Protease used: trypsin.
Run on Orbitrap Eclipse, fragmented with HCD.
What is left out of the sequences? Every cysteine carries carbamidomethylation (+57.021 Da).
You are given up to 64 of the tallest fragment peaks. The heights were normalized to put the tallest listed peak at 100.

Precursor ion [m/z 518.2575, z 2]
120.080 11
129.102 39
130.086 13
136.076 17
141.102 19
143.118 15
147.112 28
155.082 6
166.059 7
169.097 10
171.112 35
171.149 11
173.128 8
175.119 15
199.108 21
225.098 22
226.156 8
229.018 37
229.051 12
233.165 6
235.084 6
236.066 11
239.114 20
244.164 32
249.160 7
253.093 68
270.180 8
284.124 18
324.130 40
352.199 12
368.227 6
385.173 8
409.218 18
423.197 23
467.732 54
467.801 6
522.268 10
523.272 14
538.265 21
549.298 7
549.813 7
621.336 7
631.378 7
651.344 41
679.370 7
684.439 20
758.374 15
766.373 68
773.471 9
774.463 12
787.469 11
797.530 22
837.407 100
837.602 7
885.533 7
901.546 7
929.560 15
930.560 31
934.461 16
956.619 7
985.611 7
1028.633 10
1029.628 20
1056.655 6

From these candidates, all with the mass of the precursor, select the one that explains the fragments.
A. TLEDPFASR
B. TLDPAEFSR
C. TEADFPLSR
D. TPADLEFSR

D; TPADLEFSR. Count the b and y ions that match: 3 for A, 5 for B, 3 for C and 10 for D.

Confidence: confident
Peak identities: 175.119 is y1, 409.218 is y3, 538.265 is y4, 651.344 is y5, 766.373 is y6, 837.407 is y7, 934.461 is y8, 467.732 is y8++, 199.108 is b2, 385.173 is b4, 171.112 is a2, 284.124 is int. PAD, 120.080 is imm. F
Probable co-eluting peptide: DHAVVVGVYRPLPK, charge 3, m/z 517.30; its peaks: 147.112 is y1, 244.164 is y2, 253.093 is b2, 324.130 is b3, 423.197 is b4, 522.268 is b5, 621.336 is b6, 773.471 is y6, 929.560 is y8